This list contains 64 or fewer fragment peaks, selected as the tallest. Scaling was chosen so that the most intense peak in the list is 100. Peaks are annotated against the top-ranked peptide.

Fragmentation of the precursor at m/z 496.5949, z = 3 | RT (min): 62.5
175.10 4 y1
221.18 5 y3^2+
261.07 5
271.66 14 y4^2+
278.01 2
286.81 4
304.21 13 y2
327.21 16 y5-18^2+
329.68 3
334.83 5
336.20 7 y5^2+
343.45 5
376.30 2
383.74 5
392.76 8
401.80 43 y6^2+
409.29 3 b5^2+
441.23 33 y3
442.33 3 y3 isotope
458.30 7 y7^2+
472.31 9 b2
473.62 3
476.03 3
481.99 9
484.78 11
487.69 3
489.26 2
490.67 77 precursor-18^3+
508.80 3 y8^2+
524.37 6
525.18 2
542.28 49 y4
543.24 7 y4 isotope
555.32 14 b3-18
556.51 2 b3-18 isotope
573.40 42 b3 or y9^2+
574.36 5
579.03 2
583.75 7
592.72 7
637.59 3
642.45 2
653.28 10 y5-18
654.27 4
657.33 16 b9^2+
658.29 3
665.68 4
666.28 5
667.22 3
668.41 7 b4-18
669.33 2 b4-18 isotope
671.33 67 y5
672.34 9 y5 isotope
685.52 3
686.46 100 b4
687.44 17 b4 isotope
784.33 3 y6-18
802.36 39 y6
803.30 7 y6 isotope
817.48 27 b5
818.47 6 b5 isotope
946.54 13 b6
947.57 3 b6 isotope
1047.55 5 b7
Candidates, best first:
* (+229.16)-LETLMETHER (firm)
Chemical formula: C60[13C]4H107N16[15N]O21S
Calculated mass: 1486.7653 Da
Intensity explained: 84%
Cleavages seen: 8 of 9
Measured neutral mass: 1486.763 Da

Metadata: This sample is of Homo sapiens origin. Conditions of this sample: fraction: 2. Protein digestion was performed with trypsin. Mass spectrometer: Orbitrap Fusion Lumos. Fragmentation method: CID. Fragments were measured at unit resolution, so match them within 0.5 m/z.